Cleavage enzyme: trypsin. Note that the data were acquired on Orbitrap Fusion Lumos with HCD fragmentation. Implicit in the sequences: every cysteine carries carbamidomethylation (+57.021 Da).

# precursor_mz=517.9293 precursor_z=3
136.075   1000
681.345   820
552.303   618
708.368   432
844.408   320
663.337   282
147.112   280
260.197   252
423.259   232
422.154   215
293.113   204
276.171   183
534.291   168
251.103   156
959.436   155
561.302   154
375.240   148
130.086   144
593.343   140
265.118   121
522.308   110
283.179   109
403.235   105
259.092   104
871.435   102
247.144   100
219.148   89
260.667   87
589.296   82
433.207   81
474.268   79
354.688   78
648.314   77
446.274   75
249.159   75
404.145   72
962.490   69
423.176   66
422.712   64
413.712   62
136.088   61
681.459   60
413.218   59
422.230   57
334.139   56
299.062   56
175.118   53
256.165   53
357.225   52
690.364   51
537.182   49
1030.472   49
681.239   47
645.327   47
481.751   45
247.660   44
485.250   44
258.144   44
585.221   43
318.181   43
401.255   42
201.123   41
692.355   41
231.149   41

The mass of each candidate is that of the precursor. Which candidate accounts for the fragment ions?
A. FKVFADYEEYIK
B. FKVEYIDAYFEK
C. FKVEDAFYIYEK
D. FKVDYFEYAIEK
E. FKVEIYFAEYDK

Candidate A.

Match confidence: 99%
Marked peaks: y1-NH3 130.086, Imm-Y 136.075, y1 147.112, int. VF-CO 219.148, int. VF 247.144, int. EE 259.092, y2 260.197, int. YE-CO 265.118, b2 276.171, int. YE 293.113, int. VFA 318.181, int. FAD 334.139, b6^2 354.688, b3-H2O 357.225, b3 375.240, int. YEE-H2O 404.145, int. YEE 422.154, y6^2 422.712, y3 423.259, int. VFAD 433.207, int. KVFA 446.274, b4 522.308, y4-H2O 534.291, int. DYEE 537.182, y4 552.303, int. YEEY 585.221, b5 593.343, y5-H2O 663.337, y5 681.345, b6-H2O 690.364, b6 708.368, y6 844.408, b7 871.435, y7 959.436, y8 1030.472